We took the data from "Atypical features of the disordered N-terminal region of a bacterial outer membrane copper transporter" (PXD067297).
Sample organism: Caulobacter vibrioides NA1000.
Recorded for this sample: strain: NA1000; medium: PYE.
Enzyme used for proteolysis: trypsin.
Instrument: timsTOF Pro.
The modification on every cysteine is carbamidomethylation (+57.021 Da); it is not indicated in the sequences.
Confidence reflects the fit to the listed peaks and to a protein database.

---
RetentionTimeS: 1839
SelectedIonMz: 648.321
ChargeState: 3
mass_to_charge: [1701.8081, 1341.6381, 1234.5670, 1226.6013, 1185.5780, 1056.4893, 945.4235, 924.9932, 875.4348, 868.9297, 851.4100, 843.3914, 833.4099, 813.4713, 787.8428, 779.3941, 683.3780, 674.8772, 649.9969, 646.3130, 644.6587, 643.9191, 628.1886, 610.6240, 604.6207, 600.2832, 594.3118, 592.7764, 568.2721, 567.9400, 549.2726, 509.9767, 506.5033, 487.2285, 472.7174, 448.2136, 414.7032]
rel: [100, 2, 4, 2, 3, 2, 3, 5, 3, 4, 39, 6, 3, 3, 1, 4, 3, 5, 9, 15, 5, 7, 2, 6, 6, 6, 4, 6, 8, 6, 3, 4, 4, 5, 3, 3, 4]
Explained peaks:
y_4: 448.2136
y_5: 549.2726
y_6: 646.3130
y_16: 1701.8081
y_16++: 851.4100
y_16+++: 567.9400
y_17+++: 610.6240
b_11++: 592.7764
y_16+++ iso1: 568.2721
Proposed peptide: LQPGDKAPDFDLPTDTGR
Estimated probability: 90%
PTMs: none | Chemical formula: C84H131N23O30 | Calculated monoisotopic mass: 1941.9432 Da | Explained intensity: 62% | Protein's organism: Caulobacter vibrioides | Precursor neutral mass: 1941.941 Da | Order not fixed by the main ion series: P3-D11, D15-R18